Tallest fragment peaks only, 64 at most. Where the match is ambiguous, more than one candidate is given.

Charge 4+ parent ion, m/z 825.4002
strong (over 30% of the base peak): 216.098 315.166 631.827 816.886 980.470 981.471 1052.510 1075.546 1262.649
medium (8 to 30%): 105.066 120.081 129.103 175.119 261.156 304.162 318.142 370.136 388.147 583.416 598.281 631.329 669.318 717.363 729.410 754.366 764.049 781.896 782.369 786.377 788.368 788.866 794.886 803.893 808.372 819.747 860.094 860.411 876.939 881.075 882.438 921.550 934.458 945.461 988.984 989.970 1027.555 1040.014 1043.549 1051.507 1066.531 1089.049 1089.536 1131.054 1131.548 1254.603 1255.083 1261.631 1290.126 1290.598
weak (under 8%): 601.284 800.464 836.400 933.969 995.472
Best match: SQVFSTAADNQPSVEIHVLQGERPM(ox)ANDNK
Reliability: probable, 90%
PTMs: oxidation on M25 | Monoisotopic mass: 3297.5684 Da | Bond coverage: 8 of 29 | Taxon: Cellulophaga lytica | Residues the ladder does not order: S1-Q2, F4-A7, D9-Q11, P12-V14, E15-D28
Peak identities: {"y2+": 261.156, "y16++": 933.969, "y19++": 1075.546, "y19+++": 717.363, "y22+++": 836.400, "y23+++": 860.094, "y27+++": 995.472, "b2+": 216.098, "b3+": 315.166, "b29+++": 1051.507, "y1-H2O+": 129.103, "y14-H2O++": 803.893, "y19-H2O++": 1066.531, "y20-NH3++": 1131.054, "immonium F": 120.081, "y20-NH3++ iso1": 1131.548}

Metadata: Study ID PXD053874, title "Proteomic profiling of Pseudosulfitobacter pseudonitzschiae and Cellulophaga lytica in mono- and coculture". The study's record names Cellulophaga lytica and Pseudosulfitobacter pseudonitzschiae. The sample: material: cells from agar colonies; medium: RMAR agar (1.2% agar). Protease: trypsin. Note that the data were acquired on Orbitrap Exploris 480 with HCD fragmentation.